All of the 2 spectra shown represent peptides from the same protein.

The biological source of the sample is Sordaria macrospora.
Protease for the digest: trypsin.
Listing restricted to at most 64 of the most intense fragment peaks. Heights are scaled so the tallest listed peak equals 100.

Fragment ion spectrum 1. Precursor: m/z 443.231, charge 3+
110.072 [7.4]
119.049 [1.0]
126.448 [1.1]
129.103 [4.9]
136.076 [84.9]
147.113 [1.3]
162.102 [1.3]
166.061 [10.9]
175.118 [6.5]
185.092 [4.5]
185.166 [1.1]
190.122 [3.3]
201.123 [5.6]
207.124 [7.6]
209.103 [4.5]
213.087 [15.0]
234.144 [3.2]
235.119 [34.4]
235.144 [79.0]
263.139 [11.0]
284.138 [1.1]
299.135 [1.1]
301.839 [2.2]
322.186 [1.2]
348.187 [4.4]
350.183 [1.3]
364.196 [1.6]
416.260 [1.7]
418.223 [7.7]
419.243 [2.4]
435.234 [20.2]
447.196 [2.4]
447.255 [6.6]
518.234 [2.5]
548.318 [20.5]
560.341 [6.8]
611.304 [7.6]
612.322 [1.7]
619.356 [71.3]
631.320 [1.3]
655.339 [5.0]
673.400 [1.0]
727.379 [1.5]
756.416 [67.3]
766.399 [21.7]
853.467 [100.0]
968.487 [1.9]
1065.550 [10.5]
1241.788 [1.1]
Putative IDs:
1) YVPDPHALPYR (0.99)
Explained peaks: 110.072: imm H, 136.076: imm Y, 175.118: y_1, 185.092: int(PD-CO), 207.124: int(PH-CO), 209.103: int(HA), 213.087: int(PD), 235.119: int(PH), 235.144: a_2, 263.139: b_2, 322.186: int(HAL), 419.243: int(PHAL), 435.234: y_3, 447.196: int(PDPH), 518.234: int(PDPHA), 548.318: y_4, 619.356: y_5, 631.320: int(PDPHAL), 756.416: y_6, 853.467: y_7, 968.487: y_8, 1065.550: y_9

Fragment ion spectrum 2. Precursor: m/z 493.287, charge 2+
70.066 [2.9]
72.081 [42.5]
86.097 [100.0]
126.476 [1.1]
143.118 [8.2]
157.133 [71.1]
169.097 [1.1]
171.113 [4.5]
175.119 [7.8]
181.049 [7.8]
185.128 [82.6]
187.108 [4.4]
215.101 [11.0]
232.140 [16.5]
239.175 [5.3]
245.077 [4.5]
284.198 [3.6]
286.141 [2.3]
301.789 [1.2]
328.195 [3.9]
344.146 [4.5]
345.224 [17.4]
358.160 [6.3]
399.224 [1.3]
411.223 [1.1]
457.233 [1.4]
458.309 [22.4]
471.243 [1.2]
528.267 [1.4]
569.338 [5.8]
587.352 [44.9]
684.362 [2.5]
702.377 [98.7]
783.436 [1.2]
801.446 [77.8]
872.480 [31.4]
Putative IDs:
1) LAVDELLGR (0.99)
Explained peaks: 72.081: imm V, 86.097: imm L/I, 143.118: int(AV-CO), 157.133: a_2, 171.113: int(AV), 175.119: y_1, 185.128: b_2, 187.108: int(VD-CO), 215.101: int(VD), 232.140: y_2, 245.077: int(DE), 284.198: b_3, 286.141: int(AVD), 328.195: y_3-NH3, 344.146: int(VDE), 345.224: y_3, 358.160: int(DEL), 399.224: b_4, 458.309: y_4, 471.243: int(DELL), 528.267: b_5, 569.338: y_5-H2O, 587.352: y_5, 684.362: y_6-H2O, 702.377: y_6, 783.436: y_7-H2O, 801.446: y_7, 872.480: y_8

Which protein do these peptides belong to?
NADP-dependent oxidoreductase domain-containing protein (SMACR_03307, A0A8S9A1J7).

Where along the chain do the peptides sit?
YVPDPHALPYR (34-44), LAVDELLGR (205-213).

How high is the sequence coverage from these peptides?
In residues: 20 of 429, or 5%.